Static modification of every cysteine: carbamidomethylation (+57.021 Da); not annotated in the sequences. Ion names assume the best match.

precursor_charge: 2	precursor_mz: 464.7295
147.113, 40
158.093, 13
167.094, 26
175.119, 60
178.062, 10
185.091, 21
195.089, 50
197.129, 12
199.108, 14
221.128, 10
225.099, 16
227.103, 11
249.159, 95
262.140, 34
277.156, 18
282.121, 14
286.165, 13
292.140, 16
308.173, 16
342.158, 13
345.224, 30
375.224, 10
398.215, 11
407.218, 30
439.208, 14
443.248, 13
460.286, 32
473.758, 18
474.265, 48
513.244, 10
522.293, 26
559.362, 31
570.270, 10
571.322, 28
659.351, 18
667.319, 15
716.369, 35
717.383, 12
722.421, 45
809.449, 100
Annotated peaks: {"147.113": "y(1)+ +K", "262.140": "y(2)+ +D", "375.224": "y(3)+ +L", "522.293": "y(4)+ +F", "659.351": "y(5)+ +H", "716.369": "y(6)+ +G", "407.218": "y(7)++ +P", "667.319": "b(6)+", "398.215": "y(7)-H2O++", "185.091": "a(2)+", "292.140": "int PGH", "342.158": "int GHF", "439.208": "int PGHF", "513.244": "int HFLD"}
Best match: DPGHFLDK, very strong
Mods: none
Elemental formula: C42H61N11O13
Calculated mass: 927.4450 Da
Precursor mass error: -0.6 ppm
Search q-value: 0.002
Cleavage: one end was not made by the enzyme
Order not fixed by the main ion series: none

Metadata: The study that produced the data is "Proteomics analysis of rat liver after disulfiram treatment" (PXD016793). Species sampled: Rattus norvegicus. Sample details: strain: Sprague-Dawley; material: liver; treatment: none (standard diet alone); dose: 0 mg/kg body weight; medium: standard diet; time: 12 weeks. Peptides were produced with trypsin as the protease. Acquisition: HCD on Q Exactive.